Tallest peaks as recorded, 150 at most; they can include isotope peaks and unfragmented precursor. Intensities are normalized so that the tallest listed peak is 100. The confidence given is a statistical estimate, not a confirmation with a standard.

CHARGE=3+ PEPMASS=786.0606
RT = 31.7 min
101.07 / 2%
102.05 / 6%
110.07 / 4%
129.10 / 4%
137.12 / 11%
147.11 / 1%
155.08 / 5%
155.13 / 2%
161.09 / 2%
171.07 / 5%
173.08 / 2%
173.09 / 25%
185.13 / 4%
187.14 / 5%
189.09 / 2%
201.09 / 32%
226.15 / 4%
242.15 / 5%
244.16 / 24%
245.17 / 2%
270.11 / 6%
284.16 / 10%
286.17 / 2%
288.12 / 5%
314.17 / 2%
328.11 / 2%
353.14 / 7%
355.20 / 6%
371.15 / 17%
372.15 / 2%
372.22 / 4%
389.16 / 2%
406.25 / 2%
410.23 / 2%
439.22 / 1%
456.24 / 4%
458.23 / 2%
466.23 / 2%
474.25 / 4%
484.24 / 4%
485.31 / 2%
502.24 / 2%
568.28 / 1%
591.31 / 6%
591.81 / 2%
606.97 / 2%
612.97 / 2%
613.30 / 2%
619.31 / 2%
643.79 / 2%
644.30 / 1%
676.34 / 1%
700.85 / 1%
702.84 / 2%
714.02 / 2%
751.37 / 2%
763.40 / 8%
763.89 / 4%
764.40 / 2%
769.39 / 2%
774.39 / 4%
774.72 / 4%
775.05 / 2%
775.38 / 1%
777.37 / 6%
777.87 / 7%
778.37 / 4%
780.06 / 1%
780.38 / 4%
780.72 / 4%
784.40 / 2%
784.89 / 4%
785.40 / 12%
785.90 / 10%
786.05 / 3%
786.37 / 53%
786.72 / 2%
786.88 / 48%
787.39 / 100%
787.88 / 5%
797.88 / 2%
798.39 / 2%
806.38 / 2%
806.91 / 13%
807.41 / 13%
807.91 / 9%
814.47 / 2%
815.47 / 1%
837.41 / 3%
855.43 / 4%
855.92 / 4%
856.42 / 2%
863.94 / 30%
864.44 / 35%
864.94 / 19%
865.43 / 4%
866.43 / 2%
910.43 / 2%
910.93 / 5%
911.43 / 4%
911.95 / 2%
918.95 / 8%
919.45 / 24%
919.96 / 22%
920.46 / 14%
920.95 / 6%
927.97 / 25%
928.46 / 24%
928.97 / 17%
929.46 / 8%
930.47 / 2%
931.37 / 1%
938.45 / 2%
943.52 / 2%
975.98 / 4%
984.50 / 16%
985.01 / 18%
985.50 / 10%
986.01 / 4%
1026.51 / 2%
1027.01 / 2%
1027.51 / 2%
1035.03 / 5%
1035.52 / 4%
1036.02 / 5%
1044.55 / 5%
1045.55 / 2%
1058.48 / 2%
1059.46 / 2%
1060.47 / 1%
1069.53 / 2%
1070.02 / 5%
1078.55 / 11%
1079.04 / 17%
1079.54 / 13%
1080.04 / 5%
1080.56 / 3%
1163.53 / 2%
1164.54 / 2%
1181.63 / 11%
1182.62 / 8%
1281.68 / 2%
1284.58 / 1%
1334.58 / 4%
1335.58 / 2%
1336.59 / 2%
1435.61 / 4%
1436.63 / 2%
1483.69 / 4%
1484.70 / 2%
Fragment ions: 101.07 [imm(Q)], 102.05 [imm(E)], 110.07 [imm(H)], 129.10 [y1-18], 147.11 [y1], 161.09 [internal ST-28], 171.07 [internal ST-18], 173.09 [a2], 189.09 [internal ST], 201.09 [b2], 226.15 [y2-18], 242.15 [internal LQ], 244.16 [y2], 245.17 [y2 isotope], 270.11 [b3-18], 288.12 [b3], 355.20 [y3-17], 371.15 [b4-18], 372.15 [b4-18 isotope], 372.22 [y3], 389.16 [b4], 474.25 [a5], 484.24 [b5-18], 485.31 [y4], 502.24 [b5], 591.31 [y10(2+)], 591.81 [y10(2+) isotope], 763.40 [y14(2+)], 780.06 [p-18(3+)], 780.38 [p-17(3+)], 780.72 [p-17(3+) isotope], 806.91 [y15(2+)], 807.41 [y15(2+) isotope], 807.91 [y15(2+) 2nd isotope], 814.47 [y7], 855.43 [y16-17(2+)], 863.94 [y16(2+)], 864.44 [y16(2+) isotope], 864.94 [y16(2+) 2nd isotope], 918.95 [y17-18(2+)], 919.45 [y17-17(2+)], 919.96 [y17-17(2+) isotope], 920.46 [y17-17(2+) 2nd isotope], 927.97 [y17(2+)], 928.46 [y17(2+) isotope], 928.97 [y17(2+) 2nd isotope], 929.46 [y17(2+) 3rd isotope], 943.52 [y8], 984.50 [y18(2+)], 985.01 [y18(2+) isotope], 985.50 [y18(2+) 2nd isotope], 986.01 [y18(2+) 3rd isotope], 1026.51 [y19-17(2+)], 1027.01 [y19-17(2+) isotope], 1027.51 [y19-17(2+) 2nd isotope], 1035.03 [y19(2+)], 1044.55 [y9], 1045.55 [y9 isotope], 1058.48 [b11-18], 1070.02 [y20-17(2+)], 1078.55 [y20(2+)], 1079.04 [y20(2+) isotope], 1079.54 [y20(2+) 2nd isotope], 1080.04 [y20(2+) 3rd isotope], 1181.63 [y10]
Sequence: AESTLQNSSSAVHTESNKLQPK
Estimated probability: 99%
Chemical formula: C97H162N30O38
Calculated monoisotopic mass: 2355.1666 Da
Explained intensity: 57%
Protein's organism: Homo sapiens
Residues whose order the peaks leave open: A1-E2, S9-V12, S16-K18

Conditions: Species of origin: Homo sapiens. Sample conditions: extract: whole proteome; method: triplex SILAC (light/medium/heavy), basic reversed-phase fractionation, Q Exactive; silac mix: light lenalidomide 1 uM, medium lenalidomide 10 uM, heavy DMSO; fraction: 19. The protein sample was treated with trypsin for digestion. MS2 fragmentation method: HCD.